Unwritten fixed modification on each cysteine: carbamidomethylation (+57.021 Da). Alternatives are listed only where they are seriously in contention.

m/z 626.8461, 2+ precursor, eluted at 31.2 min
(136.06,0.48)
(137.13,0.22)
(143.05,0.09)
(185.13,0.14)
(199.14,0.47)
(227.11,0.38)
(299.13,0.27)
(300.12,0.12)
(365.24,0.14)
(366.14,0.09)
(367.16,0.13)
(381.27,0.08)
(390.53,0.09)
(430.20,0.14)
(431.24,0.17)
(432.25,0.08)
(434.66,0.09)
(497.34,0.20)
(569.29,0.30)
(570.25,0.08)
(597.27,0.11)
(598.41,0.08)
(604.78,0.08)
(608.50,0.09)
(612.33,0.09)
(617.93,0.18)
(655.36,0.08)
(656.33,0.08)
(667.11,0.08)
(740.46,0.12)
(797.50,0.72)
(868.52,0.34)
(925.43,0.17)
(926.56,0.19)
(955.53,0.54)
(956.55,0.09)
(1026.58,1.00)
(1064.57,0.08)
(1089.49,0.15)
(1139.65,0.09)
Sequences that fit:
- LLASAGQDNVVR(+10.01) | 0.99
Elemental formula: C46[13C]6H91N13[15N]4O18
Theoretical neutral mass: 1251.6811 Da
Protein: WD repeat-containing protein 44 (WDR44, Q5JSH3)
Residues: 525-536
Protein's organism: Homo sapiens
Precursor neutral mass: 1251.678 Da
Order taken from the database: N9-V11
Labelled peaks: y1 185.13; y4 497.34; y5 612.33; y6 740.46; y7 797.50; y8 868.52; y8(2+) 434.66; y9 955.53; y10 1026.58; y11 1139.65; b2 227.11; y3-H2O 365.24; b4-H2O 367.16; a2 199.14; precursor-H2O(2+) 617.93; y9+i 956.55

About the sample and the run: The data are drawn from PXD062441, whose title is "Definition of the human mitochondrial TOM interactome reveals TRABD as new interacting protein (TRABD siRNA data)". Sample species: Homo sapiens. Experimental condition: strain: HEK293 Flp-In T-REx; material: whole cell lysate; medium: SILAC DMEM high glucose with 10% dialyzed FBS; time: 72 h after siRNA transfection; silac mix: TRABD siRNA versus non-targeting siRNA. Proteolytic enzyme: trypsin. The instrument was Orbitrap Ascend, and the fragmentation method was HCD. Fragment tolerance: 0.5 m/z.